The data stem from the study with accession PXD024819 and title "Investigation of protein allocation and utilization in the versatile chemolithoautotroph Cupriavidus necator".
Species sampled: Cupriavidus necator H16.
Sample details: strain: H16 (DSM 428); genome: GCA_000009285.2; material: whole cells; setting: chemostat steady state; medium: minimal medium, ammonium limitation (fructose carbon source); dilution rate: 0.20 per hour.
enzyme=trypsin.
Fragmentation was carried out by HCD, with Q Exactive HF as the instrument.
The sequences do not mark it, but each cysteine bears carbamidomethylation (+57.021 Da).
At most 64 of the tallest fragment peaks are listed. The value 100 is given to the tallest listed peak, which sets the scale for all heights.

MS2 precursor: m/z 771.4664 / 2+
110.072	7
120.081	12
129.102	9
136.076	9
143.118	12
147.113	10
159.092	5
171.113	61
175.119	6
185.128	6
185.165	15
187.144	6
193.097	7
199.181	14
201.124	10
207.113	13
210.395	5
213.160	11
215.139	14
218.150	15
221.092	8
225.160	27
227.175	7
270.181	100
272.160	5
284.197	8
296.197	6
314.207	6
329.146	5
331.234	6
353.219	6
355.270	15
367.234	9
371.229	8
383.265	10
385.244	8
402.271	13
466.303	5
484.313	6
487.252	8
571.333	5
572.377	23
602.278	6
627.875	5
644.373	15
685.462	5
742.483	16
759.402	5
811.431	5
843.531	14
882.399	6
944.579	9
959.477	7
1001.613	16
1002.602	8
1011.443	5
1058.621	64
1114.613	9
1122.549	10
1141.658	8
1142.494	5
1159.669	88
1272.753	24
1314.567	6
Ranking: {"VAVITGGTTGIGLAIAK": "very strong, 99%"}
Mods: none
Theoretical neutral mass: 1540.9188 Da
Mass error: -0.4 ppm
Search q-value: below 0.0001
Organism: Cupriavidus necator
Residues the ladder does not order: V1-A2, G12-L13
Peaks accounted for:
110.072	7 = ?
120.081	12 = ?
129.102	9 = y1-H2O
136.076	9 = ?
143.118	12 = a2
147.113	10 = y1
159.092	5 = ?
171.113	61 = b2
175.119	6 = ?
185.128	6 = LA internal
185.165	15 = VI-CO internal
187.144	6 = IT-CO internal
193.097	7 = ?
199.181	14 = ?
201.124	10 = y2-NH3
207.113	13 = ?
210.395	5 = ?
213.160	11 = VI internal
215.139	14 = IT internal
218.150	15 = y2
221.092	8 = ?
225.160	27 = ?
227.175	7 = ?
270.181	100 = b3
272.160	5 = ITG internal
284.197	8 = AVI internal
296.197	6 = ?
314.207	6 = y3-NH3
329.146	5 = ?
331.234	6 = y3
353.219	6 = ?
355.270	15 = a4
367.234	9 = ?
371.229	8 = VITG internal
383.265	10 = b4
385.244	8 = y4-NH3
402.271	13 = y4
466.303	5 = b5-H2O
484.313	6 = b5
487.252	8 = ?
571.333	5 = y13-H2O^2+
572.377	23 = y6
602.278	6 = ?
627.875	5 = y14-H2O^2+
644.373	15 = ?
685.462	5 = y7
742.483	16 = y8
759.402	5 = ?
811.431	5 = ?
843.531	14 = y9
882.399	6 = ?
944.579	9 = y10
959.477	7 = ?
1001.613	16 = ?
1002.602	8 = ?
1011.443	5 = ?
1058.621	64 = y12
1114.613	9 = ?
1122.549	10 = ?
1141.658	8 = y13-H2O
1142.494	5 = ?
1159.669	88 = y13
1272.753	24 = y14
1314.567	6 = ?
Likely co-fragmented peptide: LITAMEGMSFDTPK, charge 2, m/z 770.87; its peaks: b2 at 227.18, y8 at 882.40, y9 at 1011.44, y10 at 1142.49, y12 at 1314.57